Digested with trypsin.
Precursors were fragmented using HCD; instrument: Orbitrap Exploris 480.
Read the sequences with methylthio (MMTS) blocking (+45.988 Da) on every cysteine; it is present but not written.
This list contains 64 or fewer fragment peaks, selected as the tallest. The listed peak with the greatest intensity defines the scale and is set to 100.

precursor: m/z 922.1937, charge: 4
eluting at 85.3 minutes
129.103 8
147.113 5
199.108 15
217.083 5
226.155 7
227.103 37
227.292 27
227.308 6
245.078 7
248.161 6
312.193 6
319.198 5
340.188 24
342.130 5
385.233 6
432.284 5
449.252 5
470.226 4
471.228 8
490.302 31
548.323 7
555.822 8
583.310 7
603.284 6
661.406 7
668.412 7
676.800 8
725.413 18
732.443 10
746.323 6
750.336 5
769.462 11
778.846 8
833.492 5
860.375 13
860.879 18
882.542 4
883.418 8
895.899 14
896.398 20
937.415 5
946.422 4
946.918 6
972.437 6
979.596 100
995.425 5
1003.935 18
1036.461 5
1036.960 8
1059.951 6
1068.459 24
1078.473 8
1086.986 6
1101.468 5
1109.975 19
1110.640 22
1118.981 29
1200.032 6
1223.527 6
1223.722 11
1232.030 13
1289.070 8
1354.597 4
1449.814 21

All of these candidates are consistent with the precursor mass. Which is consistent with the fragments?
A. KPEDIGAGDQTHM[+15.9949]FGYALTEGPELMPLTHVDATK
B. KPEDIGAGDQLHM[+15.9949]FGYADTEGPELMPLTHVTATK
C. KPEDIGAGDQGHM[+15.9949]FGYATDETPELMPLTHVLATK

Answer: C
Matched ions (b and y): 7 for A, 8 for B and 31 for C.

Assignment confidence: strong
Could also be: KPEEVGAGDQGHM[+15.9949]FGYATDETPELMPLTHVLATK, very weak
What each peak is (top candidate): y1 (147.113), y2 (248.161), y3 (319.198), y4 (432.284), y6 (668.412), y7 (769.462), y7²⁺ (385.233), y8 (882.542), y9 (979.596), y9²⁺ (490.302), y10 (1110.640), y10²⁺ (555.822), y11 (1223.722), y13 (1449.814), y13²⁺ (725.413), b2 (226.155), b4 (470.226), b5 (583.310), b9 (883.418), b12²⁺ (603.284), b13²⁺ (676.800), b14²⁺ (750.336), b15²⁺ (778.846), b16²⁺ (860.375), b17²⁺ (895.899), b18²⁺ (946.422), b19²⁺ (1003.935), b20²⁺ (1068.459), b21²⁺ (1118.981), b21³⁺ (746.323), b23²⁺ (1232.030), y1-H2O (129.103), b4-NH3²⁺ (227.103), b18-H2O²⁺ (937.415), b19-NH3²⁺ (995.425), b20-NH3²⁺ (1059.951), b21-H2O²⁺ (1109.975), int(TP) (199.108), int(TD) (217.083), int(ED) (245.078), int(PLT) (312.193), int(PEL) (340.188), int(PED) (342.130), int(PLTH) (449.252), int(PELM) (471.228), int(PLTHV) (548.323), int(PLTHVL) (661.406), b16²⁺ 13C (860.879), b17²⁺ 13C (896.398), b18²⁺ 13C (946.918)